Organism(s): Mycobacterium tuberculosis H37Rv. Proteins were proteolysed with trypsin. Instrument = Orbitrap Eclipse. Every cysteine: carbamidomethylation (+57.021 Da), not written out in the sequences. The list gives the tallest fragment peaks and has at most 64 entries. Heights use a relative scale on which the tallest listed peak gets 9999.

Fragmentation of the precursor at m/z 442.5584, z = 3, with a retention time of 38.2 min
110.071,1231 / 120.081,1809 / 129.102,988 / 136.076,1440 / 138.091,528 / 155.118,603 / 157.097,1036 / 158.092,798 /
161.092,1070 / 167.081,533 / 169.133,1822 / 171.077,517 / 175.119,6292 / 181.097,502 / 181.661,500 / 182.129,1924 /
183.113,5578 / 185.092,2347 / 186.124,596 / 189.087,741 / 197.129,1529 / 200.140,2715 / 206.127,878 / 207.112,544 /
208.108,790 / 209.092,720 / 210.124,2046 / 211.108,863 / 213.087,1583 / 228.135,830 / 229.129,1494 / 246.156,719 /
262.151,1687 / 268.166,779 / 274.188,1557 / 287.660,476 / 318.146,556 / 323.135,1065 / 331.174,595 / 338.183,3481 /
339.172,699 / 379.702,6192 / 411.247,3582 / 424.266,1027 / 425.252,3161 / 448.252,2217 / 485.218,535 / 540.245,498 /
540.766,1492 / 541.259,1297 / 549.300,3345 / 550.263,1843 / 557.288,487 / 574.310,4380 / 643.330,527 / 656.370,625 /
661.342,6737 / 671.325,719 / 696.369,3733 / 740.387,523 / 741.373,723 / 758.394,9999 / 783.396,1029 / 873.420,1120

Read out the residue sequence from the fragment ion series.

The precursor, m/z 442.5584 with charge state 3+, has neutral mass 1324.653 Da.

y series | from C-terminus | start H2O + H+ (19.018):
y1 175.119: +156.101 = R
y2 274.188: +99.069 = V
y3 411.247: +137.059 = H
y4 574.310: +163.063 = Y
y5 661.342: +87.032 = S
y6 758.394: +97.052 = P
y7 873.420: +115.026 = D
Beyond the last y ion, up to the whole peptide (MH+): 452.24 = a gap (residues unknown)

That gives {452.24}DPSYHVR; these steps do not settle the rest.

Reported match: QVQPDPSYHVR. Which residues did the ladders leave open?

The gap of 452.24 is QVQP, calculated 452.238.
Calculated mass 1324.652 Da; observed 1324.653 Da.

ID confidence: confident
Peak annotations: 110.07 -> imm. H | 136.08 -> imm. Y | 157.10 -> PS-CO internal | 158.09 -> y1-NH3 | 167.08 -> PS-H2O internal | 175.12 -> y1 | 185.09 -> PS internal | 200.14 -> a2 | 206.13 -> y3^2 | 210.12 -> b2-H2O | 211.11 -> b2-NH3 | 213.09 -> PD internal | 228.14 -> b2 | 274.19 -> y2 | 287.66 -> y4^2 | 331.17 -> y5^2 | 338.18 -> b3-H2O | 379.70 -> y6^2 | 411.25 -> y3 | 485.22 -> PSYH internal | 540.77 -> y9-H2O^2 | 541.26 -> y9-NH3^2 | 550.26 -> b5-H2O | 557.29 -> y4-NH3 | 574.31 -> y4 | 643.33 -> y5-H2O | 661.34 -> y5 | 740.39 -> y6-H2O | 741.37 -> y6-NH3 | 758.39 -> y6 | 873.42 -> y7
Probably co-isolated: TSFTSVSR (2+, m/z 442.73): 189.09 -> b2 | 262.15 -> y2 | 448.25 -> y4 | 549.30 -> y5 | 696.37 -> y6 | 783.40 -> y7